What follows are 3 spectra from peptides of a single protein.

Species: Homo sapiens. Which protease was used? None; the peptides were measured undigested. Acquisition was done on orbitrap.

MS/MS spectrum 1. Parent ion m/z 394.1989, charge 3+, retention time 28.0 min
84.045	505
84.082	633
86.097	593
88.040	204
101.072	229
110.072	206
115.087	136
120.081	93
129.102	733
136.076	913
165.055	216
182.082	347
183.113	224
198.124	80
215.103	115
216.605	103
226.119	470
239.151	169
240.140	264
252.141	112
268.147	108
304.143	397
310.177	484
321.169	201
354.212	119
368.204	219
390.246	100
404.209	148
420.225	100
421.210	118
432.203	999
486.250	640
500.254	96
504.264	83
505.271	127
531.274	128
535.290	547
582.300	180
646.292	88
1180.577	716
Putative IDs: {"RM(+15.99)QVDPQKY": 0.99}
Labelled peaks:
84.045,Imm-Q-17
84.082,Imm-K-17
88.040,Imm-D
101.072,Imm-Q
136.076,Imm-Y
182.082,y1
216.605,b3^2
268.147,y4^2
304.143,b2
310.177,y2
354.212,internal PQK
368.204,b3-64
404.209,a3
420.225,y3-18
421.210,y3-17
432.203,b3
500.254,b8^2
531.274,b4
535.290,y4
582.300,b5-64
646.292,b5
1180.577,p

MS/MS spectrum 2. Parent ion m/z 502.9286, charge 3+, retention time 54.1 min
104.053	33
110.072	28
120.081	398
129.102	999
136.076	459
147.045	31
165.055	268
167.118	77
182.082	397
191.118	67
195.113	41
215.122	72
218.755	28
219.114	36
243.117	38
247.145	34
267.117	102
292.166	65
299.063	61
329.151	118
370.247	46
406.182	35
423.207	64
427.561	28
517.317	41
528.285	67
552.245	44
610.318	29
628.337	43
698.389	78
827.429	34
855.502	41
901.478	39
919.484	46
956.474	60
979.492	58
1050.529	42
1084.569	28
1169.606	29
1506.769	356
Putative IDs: {"KMYKEEGLKAFY": 0.99}
Labelled peaks:
104.053,Imm-M
120.081,Imm-F
136.076,Imm-Y
182.082,y1
191.118,internal AF-28
219.114,internal AF
243.117,b2-17
292.166,internal YK
329.151,y2
370.247,internal GLKA
406.182,b3-17
423.207,b3
528.285,y4
552.245,internal MYKE
698.389,y6
827.429,y7
956.474,y8
979.492,b8
1084.569,y9
1506.769,p

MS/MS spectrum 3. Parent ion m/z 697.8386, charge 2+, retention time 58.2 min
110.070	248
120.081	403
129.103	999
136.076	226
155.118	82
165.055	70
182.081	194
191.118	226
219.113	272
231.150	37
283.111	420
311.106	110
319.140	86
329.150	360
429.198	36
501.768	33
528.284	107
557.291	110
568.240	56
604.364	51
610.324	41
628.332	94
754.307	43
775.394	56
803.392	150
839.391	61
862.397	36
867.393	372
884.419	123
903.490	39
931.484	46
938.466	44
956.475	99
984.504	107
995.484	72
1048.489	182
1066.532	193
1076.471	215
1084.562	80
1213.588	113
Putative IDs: {"M(+15.99)YKEEGLKAFY": 0.99}
Labelled peaks:
120.081,Imm-F
136.076,Imm-Y
182.081,y1
191.118,internal AF-28
219.113,internal AF
283.111,a2
311.106,b2
329.150,y2
429.198,internal EEGL
528.284,y4
568.240,b4
754.307,b6
803.392,b7-64
839.391,a7
867.393,b7
931.484,b8-64
938.466,y8-18
956.475,y8
995.484,b8
1066.532,b9
1084.562,y9
1213.588,b10

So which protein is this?
Solute carrier family 25 member 3 (SLC25A3, Q00325).

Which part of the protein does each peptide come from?
RMQVDPQKY (92-100), KMYKEEGLKAFY (206-217), MYKEEGLKAFY (207-217).

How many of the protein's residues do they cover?
Coverage = 21/362 residues = 6%.